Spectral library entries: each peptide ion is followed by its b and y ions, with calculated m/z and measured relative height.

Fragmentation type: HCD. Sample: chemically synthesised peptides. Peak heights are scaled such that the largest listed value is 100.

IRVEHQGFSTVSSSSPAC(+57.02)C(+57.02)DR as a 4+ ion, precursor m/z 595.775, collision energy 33
175.119 21 y1
290.146 4 y2
382.214 7 b6²⁺
389.652 76 y6²⁺
410.725 12 b7²⁺
433.168 9 y7²⁺
447.902 4 b12³⁺
450.177 10 y3
484.259 25 b8²⁺
498.303 4 b4
527.775 15 b9²⁺
578.299 39 b10²⁺
610.207 38 y4
627.833 18 b11²⁺
635.362 14 b5
671.349 19 b12²⁺
681.244 45 y5
714.865 5 b13²⁺
758.381 5 b14²⁺
763.421 7 b6
778.297 100 y6
820.442 4 b7
865.329 11 y7
967.511 5 b8

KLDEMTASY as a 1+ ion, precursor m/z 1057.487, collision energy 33
182.081 4 y1
242.186 9 b2
269.113 18 y2
340.150 4 y3
357.213 55 b3
441.198 7 y4
486.256 43 b4
572.238 10 y5
617.296 63 b5
718.344 57 b6
789.381 100 b7
876.413 70 b8

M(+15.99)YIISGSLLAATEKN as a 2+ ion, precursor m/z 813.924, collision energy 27
133.061 2 y1
261.156 6 y2
311.106 56 b2
390.198 4 y3
424.190 100 b3
491.246 11 y4
537.274 12 b4
562.283 11 y5
624.306 4 b5
633.320 13 y6
681.328 1 b6
746.404 8 y7
768.360 2 b7
859.488 4 y8
881.444 3 b8
946.520 6 y9
994.528 2 b9
1003.542 22 y10
1065.565 3 b10
1090.574 56 y11
1203.658 57 y12
1316.742 20 y13
1479.805 2 y14

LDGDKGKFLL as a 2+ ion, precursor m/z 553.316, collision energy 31
132.102 41 y1
229.118 45 b2
245.186 47 y2
401.167 13 b4
431.227 37 b8²⁺
439.261 71 y8²⁺
487.769 45 b9²⁺
496.774 68 y9²⁺
577.371 21 y5
586.283 13 b6
705.466 15 y6
714.378 23 b7
861.446 100 b8
877.514 39 y8
974.531 26 b9
992.541 32 y9

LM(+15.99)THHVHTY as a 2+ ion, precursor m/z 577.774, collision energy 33
182.081 35 y1
261.127 35 b2
283.129 100 y2
362.174 20 b3
397.191 21 y6²⁺
420.188 73 y3
436.713 93 b7²⁺
447.714 13 y7²⁺
487.237 82 b8²⁺
499.233 19 b4
519.256 25 y4
521.232 32 y8²⁺
636.292 65 b5
656.315 63 y5
735.361 77 b6
793.374 37 y6
872.420 44 b7
894.422 62 y7

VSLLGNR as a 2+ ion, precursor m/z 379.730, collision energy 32
175.119 17 y1
187.108 20 b2
289.162 3 y2
300.192 2 b3
346.183 62 y3
459.267 80 y4
572.352 65 y5
659.383 100 y6

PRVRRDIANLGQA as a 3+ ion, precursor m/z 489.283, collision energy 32
218.114 6 y2
254.161 1 b2
275.135 1 y3
333.220 4 b5²⁺
390.733 11 b6²⁺
447.275 3 b7²⁺
482.794 4 b8²⁺
539.815 49 b9²⁺
596.357 19 b10²⁺
624.868 100 b11²⁺
688.897 24 b12²⁺

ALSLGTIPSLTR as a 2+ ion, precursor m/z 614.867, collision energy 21
175.119 1 y1
185.128 17 b2
272.160 20 b3
276.167 2 y2
385.245 9 b4
442.266 7 b5
476.283 2 y4
479.290 5 y9²⁺
522.806 26 y10²⁺
543.314 9 b6
573.336 100 y5
579.348 2 y11²⁺
656.398 15 b7
686.420 18 y6
787.467 22 y7
844.489 69 y8
957.573 12 y9
1044.605 20 y10

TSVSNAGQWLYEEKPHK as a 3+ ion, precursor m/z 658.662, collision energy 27
147.113 10 y1
189.087 28 b2
284.172 2 y2
288.155 4 b3
375.187 3 b4
381.224 12 y3
465.738 4 y7²⁺
509.319 7 y4
522.280 3 y8²⁺
615.319 6 y9²⁺
638.362 7 y5
679.349 2 y10²⁺
707.859 34 y11²⁺
743.378 20 y12²⁺
767.405 7 y6
800.399 20 y13²⁺
843.915 100 y14²⁺
893.450 59 y15²⁺
930.468 21 y7
936.966 14 y16²⁺
1043.552 11 y8
1229.631 9 y9
1414.711 4 y11

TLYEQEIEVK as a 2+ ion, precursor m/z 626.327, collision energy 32
147.113 32 y1
215.139 74 b2
246.181 16 y2
375.224 16 y3
488.308 16 y4
519.261 5 y8²⁺
617.350 21 y5
745.409 26 y6
764.346 5 b6
874.452 42 y7
1037.515 100 y8

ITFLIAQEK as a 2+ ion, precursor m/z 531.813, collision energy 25
147.113 2 y1
215.139 57 b2
276.155 3 y2
362.207 15 b3
404.214 7 y3
424.747 19 y7²⁺
475.251 33 y4
475.292 12 b4
588.335 56 y5
701.419 38 y6
848.488 100 y7
949.535 29 y8

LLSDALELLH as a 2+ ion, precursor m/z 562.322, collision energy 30
156.077 22 y1
227.175 47 b2
269.161 17 y2
314.207 5 b3
382.245 10 y3
449.237 1 y8²⁺
500.271 5 b5
505.779 2 y9²⁺
511.287 13 y4
624.372 15 y5
695.409 14 y6
742.398 13 b7
810.436 12 y7
855.482 1 b8
897.468 100 y8
1010.552 11 y9

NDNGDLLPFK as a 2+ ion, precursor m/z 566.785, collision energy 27
147.113 8 y1
230.077 33 b2
294.181 7 y2
344.120 5 b3
391.234 100 y3
401.142 2 b4
504.318 15 y4
516.168 3 b5
617.402 12 y5
629.253 3 b6
732.429 8 y6
742.337 4 b7
789.451 31 y7
903.493 39 y8
1018.520 8 y9

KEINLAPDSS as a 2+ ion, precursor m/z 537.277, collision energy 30
106.050 19 y1
193.082 24 y2
258.145 5 b2
308.109 3 y3
371.229 11 b3
405.162 87 y4
476.199 19 y5
485.272 7 b4
598.356 30 b5
669.393 100 b6
881.473 26 b8
968.505 9 b9